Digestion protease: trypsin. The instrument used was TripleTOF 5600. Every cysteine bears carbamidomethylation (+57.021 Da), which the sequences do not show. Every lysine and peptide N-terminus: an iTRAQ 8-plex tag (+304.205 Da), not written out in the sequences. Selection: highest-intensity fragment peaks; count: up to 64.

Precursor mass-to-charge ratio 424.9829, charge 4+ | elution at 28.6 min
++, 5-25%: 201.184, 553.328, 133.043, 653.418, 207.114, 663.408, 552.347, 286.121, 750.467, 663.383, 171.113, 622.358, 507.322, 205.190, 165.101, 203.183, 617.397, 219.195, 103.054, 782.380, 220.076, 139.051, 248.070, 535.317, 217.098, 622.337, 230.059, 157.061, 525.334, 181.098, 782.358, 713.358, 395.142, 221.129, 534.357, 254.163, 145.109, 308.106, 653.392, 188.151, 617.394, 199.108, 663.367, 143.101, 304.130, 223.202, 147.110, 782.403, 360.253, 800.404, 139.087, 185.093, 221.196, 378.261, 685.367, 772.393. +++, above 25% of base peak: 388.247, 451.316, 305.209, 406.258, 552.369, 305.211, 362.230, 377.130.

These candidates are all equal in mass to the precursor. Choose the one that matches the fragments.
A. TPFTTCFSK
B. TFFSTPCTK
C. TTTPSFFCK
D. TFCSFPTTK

D, TFCSFPTTK. Match counts for b and y ions: 2 for A, 4 for B, 2 for C and 8 for D.

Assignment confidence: firm
Labelled peaks: 451.316: y(1) +K, 552.369: y(2) +T, 653.418: y(3) +T, 750.467: y(4) +P, 406.258: b(1) +T, 553.328: b(2) +F, 713.358: b(3) +C, 800.404: b(4) +S, 534.357: y(2)-H2O, 535.317: b(2)-H2O, 782.380: b(4)-H2O, 378.261: a(1), 525.334: a(2), 685.367: a(3), 772.393: a(4), 133.043: immonium C(cam), 305.211: whole tag